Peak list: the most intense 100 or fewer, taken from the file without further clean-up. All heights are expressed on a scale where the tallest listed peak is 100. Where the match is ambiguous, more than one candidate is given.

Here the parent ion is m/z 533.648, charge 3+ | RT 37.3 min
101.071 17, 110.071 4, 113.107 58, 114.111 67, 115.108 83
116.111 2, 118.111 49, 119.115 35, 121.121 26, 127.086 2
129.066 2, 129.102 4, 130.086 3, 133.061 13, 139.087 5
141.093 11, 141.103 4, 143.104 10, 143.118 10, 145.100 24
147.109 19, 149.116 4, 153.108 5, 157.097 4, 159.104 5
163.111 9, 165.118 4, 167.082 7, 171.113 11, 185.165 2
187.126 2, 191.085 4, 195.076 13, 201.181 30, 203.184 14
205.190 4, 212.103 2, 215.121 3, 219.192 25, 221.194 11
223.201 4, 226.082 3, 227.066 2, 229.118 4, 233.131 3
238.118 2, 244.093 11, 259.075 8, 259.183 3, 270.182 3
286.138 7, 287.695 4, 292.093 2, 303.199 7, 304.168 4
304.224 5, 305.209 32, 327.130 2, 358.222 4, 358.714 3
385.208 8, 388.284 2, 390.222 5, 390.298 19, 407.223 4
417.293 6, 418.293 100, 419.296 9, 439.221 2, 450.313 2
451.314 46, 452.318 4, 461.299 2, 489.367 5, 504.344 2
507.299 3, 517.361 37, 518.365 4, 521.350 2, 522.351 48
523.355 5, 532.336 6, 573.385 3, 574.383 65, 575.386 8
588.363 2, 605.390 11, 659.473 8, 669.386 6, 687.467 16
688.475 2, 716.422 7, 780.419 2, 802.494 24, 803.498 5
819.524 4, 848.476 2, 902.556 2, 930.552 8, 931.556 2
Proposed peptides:
1. [iTRAQ8plex]-IVGLDQM[Oxidation]AK[iTRAQ8plex] | 0.99
Mods: an iTRAQ 8-plex tag on the N-terminus, oxidation on M7 and an iTRAQ 8-plex tag on K9; Chemical formula: C56[13C]14H123N17[15N]2O20S; Intensity explained: 71%; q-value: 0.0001
Peak identities: Q immonium (101.07), tag reporter (113.11), tag reporter (114.11), tag reporter (115.11), tag reporter (116.11), tag reporter (118.11), tag reporter (119.12), tag reporter (121.12), internal-VG-CO (129.10), internal-GL-CO (143.12), internal-VG (157.10), internal-GL (171.11), internal-LD (229.12), internal-DQ (244.09), internal-VGL (270.18), internal-GLD (286.14), intact tag (305.21), internal-VGLD (385.21), a1 (390.30), b1 (418.29), b1 iso1 (419.30), y1 (451.31), y1 iso1 (452.32), a2 (489.37), y2-H2O (504.34), b2 (517.36), b2 iso1 (518.37), y2 (522.35), y2 iso1 (523.36), b3 (574.38), b3 iso1 (575.39), y3-CH4SO (605.39), a4 (659.47), y3 (669.39), b4 (687.47), b4 iso1 (688.48), y4-NH3 (780.42), b5 (802.49), b5 iso1 (803.50), y5-CH4SO (848.48), a6 (902.56), b6 (930.55), b6 iso1 (931.56)

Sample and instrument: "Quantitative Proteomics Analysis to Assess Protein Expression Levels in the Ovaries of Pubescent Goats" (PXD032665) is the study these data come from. Biological source: Capra hircus. The sample: strain: Anhui white goat; material: ovary; itraq mix: prepubertal and pubertal ovaries. The proteins had been digested by trypsin. The instrument was Q Exactive HF.